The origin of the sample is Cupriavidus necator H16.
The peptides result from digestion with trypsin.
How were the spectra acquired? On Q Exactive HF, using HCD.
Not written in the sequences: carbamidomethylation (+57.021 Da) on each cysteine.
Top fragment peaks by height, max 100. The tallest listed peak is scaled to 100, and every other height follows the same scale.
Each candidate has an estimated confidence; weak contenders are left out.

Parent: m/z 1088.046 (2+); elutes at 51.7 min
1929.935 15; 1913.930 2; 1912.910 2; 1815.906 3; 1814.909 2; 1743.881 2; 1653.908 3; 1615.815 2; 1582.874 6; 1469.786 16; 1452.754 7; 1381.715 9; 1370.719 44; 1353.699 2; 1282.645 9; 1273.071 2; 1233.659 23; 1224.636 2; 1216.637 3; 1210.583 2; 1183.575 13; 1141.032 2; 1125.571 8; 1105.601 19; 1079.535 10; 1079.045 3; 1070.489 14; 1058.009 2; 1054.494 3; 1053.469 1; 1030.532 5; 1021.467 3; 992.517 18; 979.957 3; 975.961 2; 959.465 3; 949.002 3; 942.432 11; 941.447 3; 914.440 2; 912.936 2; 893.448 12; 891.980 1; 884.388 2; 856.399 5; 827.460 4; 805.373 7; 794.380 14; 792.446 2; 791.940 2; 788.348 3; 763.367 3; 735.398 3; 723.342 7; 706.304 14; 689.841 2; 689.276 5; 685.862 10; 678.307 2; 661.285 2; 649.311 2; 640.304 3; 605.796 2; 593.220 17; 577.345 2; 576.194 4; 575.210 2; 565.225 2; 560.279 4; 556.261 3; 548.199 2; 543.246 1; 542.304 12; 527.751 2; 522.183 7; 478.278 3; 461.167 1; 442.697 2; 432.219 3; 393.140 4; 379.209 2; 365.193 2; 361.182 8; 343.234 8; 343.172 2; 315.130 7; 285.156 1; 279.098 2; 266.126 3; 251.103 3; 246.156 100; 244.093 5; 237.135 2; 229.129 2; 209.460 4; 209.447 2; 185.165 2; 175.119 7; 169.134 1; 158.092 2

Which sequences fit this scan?
DYNEALVHQIVVAYQAN(deam)AR
Assignment confidence: 99%

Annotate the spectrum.
mz,ion
158.09,y1-17
175.12,y1
229.13,y2-17
237.14,VH internal
244.09,NE internal
246.16,y2
251.10,a2
266.13,HQ internal
279.10,b2
315.13,NEA internal
343.17,y3-18
361.18,y3
365.19,VHQ internal
379.21,HQI internal
393.14,b3
432.22,y4
478.28,LVHQ internal
522.18,b4
560.28,y5
565.23,a5
575.21,b5-18
576.19,b5-17
593.22,b5
678.31,a6
685.86,y12^2
689.28,b6-17
706.30,b6
723.34,y6
735.40,y13^2
788.35,b7-17
791.94,y14^2
792.45,y14^2+i
794.38,y7
805.37,b7
827.46,y15^2
891.98,y16^2
893.45,y8
914.44,a8
942.43,b8
949.00,y17^2
992.52,y9
1030.53,y18^2
1053.47,b9-17
1070.49,b9
1079.05,prec-18^2
1079.54,prec-17^2
1105.60,y10
1183.58,b10
1216.64,y11-17
1233.66,y11
1282.65,b11
1353.70,y12-17
1370.72,y12
1381.72,b12
1452.75,b13
1469.79,y13
1582.87,y14
1615.82,b14
1653.91,y15
1743.88,b15
1814.91,b16
1815.91,b16+i
1912.91,b17-17
1929.94,b17

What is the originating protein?
Large ribosomal subunit protein uL4 (rplD, Q0K620), residues 26 to 44.

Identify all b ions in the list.
b2, b3, b4, b5, b6, b7, b8, b9, b10, b11, b12, b13, b14, b15, b16 and b17.

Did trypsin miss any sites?
The peptide contains none.

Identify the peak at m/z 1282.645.
m/z 1282.645 = b11; the first 11 residues (DYNEALVHQIV), charge 1+.